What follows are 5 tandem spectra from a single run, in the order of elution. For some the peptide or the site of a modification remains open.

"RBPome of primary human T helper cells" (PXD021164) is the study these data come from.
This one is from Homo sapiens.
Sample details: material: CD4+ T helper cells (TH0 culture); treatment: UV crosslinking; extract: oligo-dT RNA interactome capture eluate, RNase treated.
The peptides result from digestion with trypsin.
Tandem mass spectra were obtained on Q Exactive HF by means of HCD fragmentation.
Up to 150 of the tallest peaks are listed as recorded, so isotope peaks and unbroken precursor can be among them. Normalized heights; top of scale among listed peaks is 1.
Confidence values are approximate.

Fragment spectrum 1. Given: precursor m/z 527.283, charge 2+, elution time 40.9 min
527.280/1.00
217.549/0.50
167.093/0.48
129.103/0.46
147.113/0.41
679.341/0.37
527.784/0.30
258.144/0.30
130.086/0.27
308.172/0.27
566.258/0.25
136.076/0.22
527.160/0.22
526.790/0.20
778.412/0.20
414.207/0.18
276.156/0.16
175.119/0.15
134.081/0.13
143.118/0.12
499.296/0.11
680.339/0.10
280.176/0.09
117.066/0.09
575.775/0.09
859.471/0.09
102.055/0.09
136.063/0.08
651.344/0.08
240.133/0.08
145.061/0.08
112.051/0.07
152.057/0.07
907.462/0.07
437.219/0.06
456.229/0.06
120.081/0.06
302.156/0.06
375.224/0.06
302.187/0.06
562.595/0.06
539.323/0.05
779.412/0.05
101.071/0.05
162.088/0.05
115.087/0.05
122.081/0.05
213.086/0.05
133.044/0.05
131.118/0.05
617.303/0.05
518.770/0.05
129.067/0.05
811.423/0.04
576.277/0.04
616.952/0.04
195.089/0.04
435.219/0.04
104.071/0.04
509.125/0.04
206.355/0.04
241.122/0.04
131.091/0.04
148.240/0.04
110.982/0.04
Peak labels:
y1 147.113
y2 276.156
y3 375.224
y7 859.471
b2 308.172
b3 437.219
b4 566.258
b5 679.341
b6 778.412
y1-H2O 129.103
y1-NH3 130.086
y2-H2O 258.144
a1 167.093
a2 280.176
a5 651.344
p-NH3^2 518.770
p^2 527.280
imm. E 102.055
y1-NH3+i 131.091
p^2+i 527.784
b5+i 680.339
b6+i 779.412
Best hit: H(+57.02)LEEIVEK
Est. probability: 75%
Not ruled out: (+57.02)-HLEEIVEK [10%]
The peaks do not settle the modification site.

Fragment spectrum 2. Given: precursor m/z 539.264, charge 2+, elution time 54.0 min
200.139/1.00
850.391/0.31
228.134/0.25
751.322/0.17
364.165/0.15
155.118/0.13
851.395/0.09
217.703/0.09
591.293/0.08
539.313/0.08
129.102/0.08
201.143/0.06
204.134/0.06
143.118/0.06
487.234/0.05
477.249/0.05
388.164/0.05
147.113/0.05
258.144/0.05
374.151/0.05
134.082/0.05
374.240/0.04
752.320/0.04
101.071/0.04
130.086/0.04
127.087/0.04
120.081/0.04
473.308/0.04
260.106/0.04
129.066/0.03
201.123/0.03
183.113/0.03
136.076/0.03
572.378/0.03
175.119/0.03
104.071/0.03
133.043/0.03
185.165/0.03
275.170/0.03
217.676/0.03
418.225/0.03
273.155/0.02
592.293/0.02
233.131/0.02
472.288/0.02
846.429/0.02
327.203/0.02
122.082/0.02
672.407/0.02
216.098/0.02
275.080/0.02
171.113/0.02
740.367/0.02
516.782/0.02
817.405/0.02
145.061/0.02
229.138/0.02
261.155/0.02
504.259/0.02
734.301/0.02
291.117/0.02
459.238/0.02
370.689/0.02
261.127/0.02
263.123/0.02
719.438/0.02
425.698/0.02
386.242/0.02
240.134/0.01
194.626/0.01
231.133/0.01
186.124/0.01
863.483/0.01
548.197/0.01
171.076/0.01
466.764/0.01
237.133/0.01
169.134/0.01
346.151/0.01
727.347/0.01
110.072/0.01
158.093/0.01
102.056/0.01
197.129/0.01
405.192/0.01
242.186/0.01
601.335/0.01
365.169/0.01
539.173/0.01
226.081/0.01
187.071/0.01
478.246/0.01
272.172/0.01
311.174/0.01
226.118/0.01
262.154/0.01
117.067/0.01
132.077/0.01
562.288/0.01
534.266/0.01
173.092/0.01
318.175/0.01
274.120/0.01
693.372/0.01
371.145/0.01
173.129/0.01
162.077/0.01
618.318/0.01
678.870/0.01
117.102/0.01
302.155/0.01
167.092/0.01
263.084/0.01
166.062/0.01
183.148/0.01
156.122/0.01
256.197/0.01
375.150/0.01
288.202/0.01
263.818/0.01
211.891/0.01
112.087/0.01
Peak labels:
y1 147.113
y2 204.134
y3 364.165
y4 477.249
y5 591.293
y6 751.322
y7 850.391
y7^2 425.698
b2 228.134
b3 327.203
b4 487.234
y1-H2O 129.102
y1-NH3 130.086
y2-H2O 186.124
y4-H2O 459.238
y6-NH3 734.301
a2 200.139
internal VC(+57.02) 260.106
internal LC(+57.02) 274.120
internal C(+57.02)N 275.080
internal VC(+57.02)N 374.151
internal C(+57.02)NL 388.164
internal C(+57.02)NLC(+57.02) 548.197
imm. C(cam) 133.043
a2+i 201.143
b2+i 229.138
y3+i 365.169
y5+i 592.293
y6+i 752.320
y7+i 851.395
Best hit: (+57.02)-GIVC(+57.02)NLC(+57.02)GK
Est. probability: 70%
Not ruled out: none of these [30%]

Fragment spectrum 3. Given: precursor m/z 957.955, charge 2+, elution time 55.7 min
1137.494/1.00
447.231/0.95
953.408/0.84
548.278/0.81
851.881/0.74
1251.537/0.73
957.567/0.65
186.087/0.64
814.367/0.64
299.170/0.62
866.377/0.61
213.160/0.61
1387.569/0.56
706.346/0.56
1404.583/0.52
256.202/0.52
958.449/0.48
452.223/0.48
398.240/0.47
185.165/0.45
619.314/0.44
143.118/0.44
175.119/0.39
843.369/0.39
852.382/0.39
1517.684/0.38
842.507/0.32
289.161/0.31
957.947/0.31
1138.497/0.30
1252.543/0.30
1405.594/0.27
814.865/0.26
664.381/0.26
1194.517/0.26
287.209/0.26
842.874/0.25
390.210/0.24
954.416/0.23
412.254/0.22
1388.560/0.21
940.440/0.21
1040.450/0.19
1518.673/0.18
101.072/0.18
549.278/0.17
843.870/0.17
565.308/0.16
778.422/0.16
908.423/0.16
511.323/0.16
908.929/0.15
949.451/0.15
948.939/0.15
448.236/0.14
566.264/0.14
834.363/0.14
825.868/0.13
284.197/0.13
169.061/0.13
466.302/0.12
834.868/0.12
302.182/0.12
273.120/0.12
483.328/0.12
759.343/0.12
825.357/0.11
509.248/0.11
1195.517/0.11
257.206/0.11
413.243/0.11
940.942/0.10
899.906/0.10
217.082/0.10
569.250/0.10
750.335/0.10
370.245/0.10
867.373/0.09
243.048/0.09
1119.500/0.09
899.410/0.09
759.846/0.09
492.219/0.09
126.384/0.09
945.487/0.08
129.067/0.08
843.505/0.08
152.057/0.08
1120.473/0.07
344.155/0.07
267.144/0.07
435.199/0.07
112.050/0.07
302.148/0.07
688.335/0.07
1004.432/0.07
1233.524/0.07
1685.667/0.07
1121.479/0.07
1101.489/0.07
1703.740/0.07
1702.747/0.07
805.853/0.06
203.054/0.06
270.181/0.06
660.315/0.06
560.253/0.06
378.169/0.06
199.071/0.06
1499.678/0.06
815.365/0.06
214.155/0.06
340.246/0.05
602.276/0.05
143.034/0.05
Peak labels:
y1 175.119
y2 289.161
y3 390.210
y4 447.231
y5 548.278
y6 619.314
y7 706.346
y8 866.377
y9 953.408
y10 1040.450
y11 1137.494
y11^2 569.250
y12 1194.517
y13 1251.537
y14 1404.583
y15 1517.684
y15^2 759.343
y17 1702.747
y17^2 851.881
y18^2 908.423
b2 213.160
b3 270.181
b4 398.240
b5 511.323
b6 664.381
b8 778.422
y7-H2O 688.335
y11-NH3 1120.473
y13-H2O 1233.524
y14-NH3 1387.569
y15-H2O^2 750.335
y16-H2O^2 814.367
y17-H2O^2 842.874
y17-NH3^2 843.369
y18-H2O^2 899.410
a2 185.165
a4 370.245
a5 483.328
internal GQ 186.087
internal LH(+15.99) 267.144
internal GTN 273.120
internal LGQ 299.170
internal LGQL 412.254
internal GQLH(+15.99) 452.223
imm. Q 101.072
y4+i 448.236
y5+i 549.278
y15^2+i 759.846
y16-H2O^2+i 814.865
y16-H2O^2+2i 815.365
y17-NH3^2+i 843.870
y17^2+i 852.382
y8+i 867.373
y18-H2O^2+i 899.906
y18^2+i 908.929
y9+i 954.416
y11-NH3+i 1121.479
y11+i 1138.497
y12+i 1195.517
y13+i 1252.543
y14+i 1405.594
y17+i 1703.740
Best hit: VLGQLH(+15.99)GGPSSC(+57.02)SATGTNR
Est. probability: 90%

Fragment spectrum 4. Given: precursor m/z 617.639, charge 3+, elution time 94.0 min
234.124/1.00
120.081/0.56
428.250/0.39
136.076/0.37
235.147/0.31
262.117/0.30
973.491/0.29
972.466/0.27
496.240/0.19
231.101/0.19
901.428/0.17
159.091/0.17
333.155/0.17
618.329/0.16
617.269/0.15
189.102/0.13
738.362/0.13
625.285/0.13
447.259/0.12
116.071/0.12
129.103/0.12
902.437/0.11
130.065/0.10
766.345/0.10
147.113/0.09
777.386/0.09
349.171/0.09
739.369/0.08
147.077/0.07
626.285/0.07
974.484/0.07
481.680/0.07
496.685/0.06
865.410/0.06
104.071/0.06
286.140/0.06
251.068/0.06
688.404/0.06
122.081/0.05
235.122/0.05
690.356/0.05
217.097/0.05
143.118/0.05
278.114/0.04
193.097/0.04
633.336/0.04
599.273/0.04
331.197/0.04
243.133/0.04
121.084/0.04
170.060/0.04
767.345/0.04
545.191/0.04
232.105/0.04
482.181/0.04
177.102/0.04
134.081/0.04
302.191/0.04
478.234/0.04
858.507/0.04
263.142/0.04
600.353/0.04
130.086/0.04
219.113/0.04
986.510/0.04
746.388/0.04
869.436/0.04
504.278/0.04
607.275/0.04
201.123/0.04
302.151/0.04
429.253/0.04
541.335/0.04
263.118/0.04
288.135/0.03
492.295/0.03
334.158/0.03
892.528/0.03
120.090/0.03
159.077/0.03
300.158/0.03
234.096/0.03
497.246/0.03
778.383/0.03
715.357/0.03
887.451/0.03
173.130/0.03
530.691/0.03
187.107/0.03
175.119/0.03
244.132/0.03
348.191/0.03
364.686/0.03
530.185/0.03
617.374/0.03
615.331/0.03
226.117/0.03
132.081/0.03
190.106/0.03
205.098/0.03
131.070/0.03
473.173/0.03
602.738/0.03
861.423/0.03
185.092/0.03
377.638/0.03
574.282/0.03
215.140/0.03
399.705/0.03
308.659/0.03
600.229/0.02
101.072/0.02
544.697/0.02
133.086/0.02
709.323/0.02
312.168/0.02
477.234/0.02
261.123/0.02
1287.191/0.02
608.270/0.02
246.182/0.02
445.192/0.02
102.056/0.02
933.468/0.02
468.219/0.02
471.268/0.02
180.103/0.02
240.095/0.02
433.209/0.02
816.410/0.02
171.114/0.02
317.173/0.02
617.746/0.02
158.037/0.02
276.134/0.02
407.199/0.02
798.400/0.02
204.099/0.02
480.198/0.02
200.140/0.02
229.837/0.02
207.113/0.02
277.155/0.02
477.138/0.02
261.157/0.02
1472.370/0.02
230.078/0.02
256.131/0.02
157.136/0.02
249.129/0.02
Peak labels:
y1 147.113
y2 246.182
y4^2 261.123
y6 709.323
y7 766.345
y8 865.410
y8^2 433.209
b5 715.357
b6 816.410
b7 887.451
b8 986.510
b11^2 615.331
y1-H2O 129.103
y1-NH3 130.086
y13-NH3^2 690.356
b6-H2O 798.400
b6-H2O^2 399.705
b7-H2O 869.436
imm. F 120.081
imm. F+i 121.084
y7+i 767.345
Best hit: (+57.02)-M(+15.99)LHFLTAVVGSTC(+57.02)DVK
Est. probability: 20%
Not ruled out: M(+15.99)LH(+57.02)FLTAVVGSTC(+57.02)DVK [15%]; none of these [65%]
The peaks do not settle the modification site.

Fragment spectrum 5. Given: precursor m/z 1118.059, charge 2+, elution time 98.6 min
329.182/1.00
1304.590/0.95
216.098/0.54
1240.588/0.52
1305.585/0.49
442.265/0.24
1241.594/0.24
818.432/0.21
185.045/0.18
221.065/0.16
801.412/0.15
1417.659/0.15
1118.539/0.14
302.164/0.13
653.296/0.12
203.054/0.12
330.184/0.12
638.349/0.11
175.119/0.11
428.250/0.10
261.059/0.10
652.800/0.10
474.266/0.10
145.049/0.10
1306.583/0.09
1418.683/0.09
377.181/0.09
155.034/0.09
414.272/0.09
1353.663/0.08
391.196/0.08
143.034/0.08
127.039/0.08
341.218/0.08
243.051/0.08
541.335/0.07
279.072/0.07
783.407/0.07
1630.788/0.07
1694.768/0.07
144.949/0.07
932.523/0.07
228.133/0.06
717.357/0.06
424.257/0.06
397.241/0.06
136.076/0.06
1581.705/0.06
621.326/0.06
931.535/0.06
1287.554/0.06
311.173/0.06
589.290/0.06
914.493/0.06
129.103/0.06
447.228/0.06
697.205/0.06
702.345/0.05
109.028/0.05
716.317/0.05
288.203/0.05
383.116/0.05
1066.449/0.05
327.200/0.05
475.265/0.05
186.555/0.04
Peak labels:
y1 175.119
y2 288.203
y3 474.266
y4 589.290
y5 717.357
y10 1304.590
y10^2 652.800
y11 1417.659
y13 1694.768
b2 216.098
b3 329.182
b4 442.265
b5 541.335
b7 818.432
b8 931.535
y10-CH4SO 1240.588
y10-NH3 1287.554
y13-CH4SO 1630.788
b3-H2O 311.173
b4-H2O 424.257
b6-NH3 638.349
b7-NH3 801.412
b8-NH3 914.493
a4 414.272
internal NL 228.133
internal IVN 327.200
internal NLI 341.218
internal VNY 377.181
internal NYL 391.196
imm. Y 136.076
b3+i 330.184
y3+i 475.265
y10^2+i 653.296
y10-CH4SO+i 1241.594
y10+i 1305.585
y10+2i 1306.583
Best hit: TNLIVNYLPQNM(+15.99)TQDE(+57.02)LR
Est. probability: 70%
Not ruled out: none of these [30%]